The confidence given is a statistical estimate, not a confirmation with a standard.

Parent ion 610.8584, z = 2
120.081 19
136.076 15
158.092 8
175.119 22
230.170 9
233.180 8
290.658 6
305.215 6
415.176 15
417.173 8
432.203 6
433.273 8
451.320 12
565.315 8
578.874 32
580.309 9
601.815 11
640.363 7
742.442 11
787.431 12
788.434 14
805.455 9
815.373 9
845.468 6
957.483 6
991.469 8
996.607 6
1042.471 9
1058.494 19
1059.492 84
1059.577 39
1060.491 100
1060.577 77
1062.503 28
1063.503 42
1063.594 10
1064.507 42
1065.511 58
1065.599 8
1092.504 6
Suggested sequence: (+304.21)-QSERLQR (low)
Precursor neutral mass: 1219.702 Da
Fragment annotation: {"158.09": "y1-NH3", "175.12": "y1", "305.22": "tag ion", "433.27": "b1", "787.43": "b4-H2O", "788.43": "y6", "805.46": "b4"}

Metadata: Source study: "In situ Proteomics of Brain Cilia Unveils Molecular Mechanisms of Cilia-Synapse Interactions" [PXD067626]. In terms of species, the sample is from Mus musculus. Digestion: trypsin. The fragmentation method was HCD.